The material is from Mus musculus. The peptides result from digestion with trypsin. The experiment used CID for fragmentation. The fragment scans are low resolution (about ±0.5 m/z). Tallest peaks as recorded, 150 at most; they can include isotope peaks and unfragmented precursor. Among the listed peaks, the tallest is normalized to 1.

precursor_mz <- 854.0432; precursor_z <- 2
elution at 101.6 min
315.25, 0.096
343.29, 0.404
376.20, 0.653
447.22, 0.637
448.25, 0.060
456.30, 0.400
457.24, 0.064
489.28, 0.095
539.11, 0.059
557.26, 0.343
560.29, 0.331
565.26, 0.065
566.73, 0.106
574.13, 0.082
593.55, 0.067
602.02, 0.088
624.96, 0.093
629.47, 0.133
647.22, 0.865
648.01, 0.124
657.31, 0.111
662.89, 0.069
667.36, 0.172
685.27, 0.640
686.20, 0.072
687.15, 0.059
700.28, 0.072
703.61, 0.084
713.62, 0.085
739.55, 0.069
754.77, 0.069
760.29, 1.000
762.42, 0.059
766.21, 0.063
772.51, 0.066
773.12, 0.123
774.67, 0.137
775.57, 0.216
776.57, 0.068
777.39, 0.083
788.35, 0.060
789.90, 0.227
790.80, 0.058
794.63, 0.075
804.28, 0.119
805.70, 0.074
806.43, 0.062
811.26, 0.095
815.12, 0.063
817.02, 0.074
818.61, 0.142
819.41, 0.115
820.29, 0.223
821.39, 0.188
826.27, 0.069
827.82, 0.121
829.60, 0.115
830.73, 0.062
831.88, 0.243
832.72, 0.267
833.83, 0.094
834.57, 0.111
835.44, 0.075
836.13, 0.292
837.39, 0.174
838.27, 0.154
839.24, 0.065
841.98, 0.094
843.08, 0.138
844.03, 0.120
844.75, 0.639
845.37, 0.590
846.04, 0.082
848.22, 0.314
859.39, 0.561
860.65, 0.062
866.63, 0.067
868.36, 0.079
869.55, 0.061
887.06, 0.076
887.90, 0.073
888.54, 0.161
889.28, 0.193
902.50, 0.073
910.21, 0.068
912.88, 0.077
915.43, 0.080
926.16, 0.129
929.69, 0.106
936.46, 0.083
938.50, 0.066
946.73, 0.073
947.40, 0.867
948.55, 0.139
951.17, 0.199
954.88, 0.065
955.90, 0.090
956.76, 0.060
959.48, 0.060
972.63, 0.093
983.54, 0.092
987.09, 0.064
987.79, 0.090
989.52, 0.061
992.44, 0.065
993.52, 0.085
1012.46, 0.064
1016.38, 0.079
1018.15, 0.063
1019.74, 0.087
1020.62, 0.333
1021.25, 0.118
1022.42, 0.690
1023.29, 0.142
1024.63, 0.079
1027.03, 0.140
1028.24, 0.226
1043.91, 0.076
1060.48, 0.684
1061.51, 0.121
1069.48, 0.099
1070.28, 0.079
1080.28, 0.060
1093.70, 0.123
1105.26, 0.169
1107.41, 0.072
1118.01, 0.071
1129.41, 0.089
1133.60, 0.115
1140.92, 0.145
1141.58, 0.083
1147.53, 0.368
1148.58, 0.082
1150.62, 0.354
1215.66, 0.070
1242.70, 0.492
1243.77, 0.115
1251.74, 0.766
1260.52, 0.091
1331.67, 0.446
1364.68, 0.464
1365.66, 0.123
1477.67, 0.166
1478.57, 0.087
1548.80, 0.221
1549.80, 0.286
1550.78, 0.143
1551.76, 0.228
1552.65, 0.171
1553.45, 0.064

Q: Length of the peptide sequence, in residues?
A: Number of residues: 11.

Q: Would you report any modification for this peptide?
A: Yes. Reportable: a TMT 6/10/11-plex tag on the N-terminus and a TMT 6/10/11-plex tag on K11.

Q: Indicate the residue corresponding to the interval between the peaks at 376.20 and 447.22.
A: Gap: 71.02 | Match: alanine (A) | Residue mass: 71.04

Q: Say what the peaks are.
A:
376.20 → y(1) +K[+229.1629]
447.22 → y(2) +A
560.29 → y(3) +L
647.22 → y(4) +S
760.29 → y(5) +L
859.39 → y(6) +V
1022.42 → y(7) +Y
1150.62 → y(8) +Q
1251.74 → y(9) +T
1364.68 → y(10) +L
343.29 → b(1) +[+229.1629]-L
456.30 → b(2) +L
557.26 → b(3) +T
685.27 → b(4) +Q
848.22 → b(5) +Y
947.40 → b(6) +V
1060.48 → b(7) +L
1147.53 → b(8) +S
1260.52 → b(9) +L
1331.67 → b(10) +A
539.11 → b(3)-H2O
667.36 → b(4)-H2O
1242.70 → b(9)-H2O
315.25 → a(1)
657.31 → a(4)
844.75 → p-H2O++
448.25 → y(2) isotope
457.24 → b(2) isotope
686.20 → b(4) isotope
948.55 → b(6) isotope
1023.29 → y(7) isotope
1061.51 → b(7) isotope
1148.58 → b(8) isotope
1243.77 → b(9)-H2O isotope
1365.66 → y(10) isotope

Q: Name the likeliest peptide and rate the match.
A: [+229.1629]-LLTQYVLSLAK[+229.1629]
Confidence: 0.99

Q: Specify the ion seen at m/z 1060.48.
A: Ion b(7) is the peak at m/z 1060.48: the first 7 residues (LLTQYVL), charge 1+.

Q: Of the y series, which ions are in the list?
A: y1, y2, y3, y4, y5, y6, y7, y8, y9 and y10.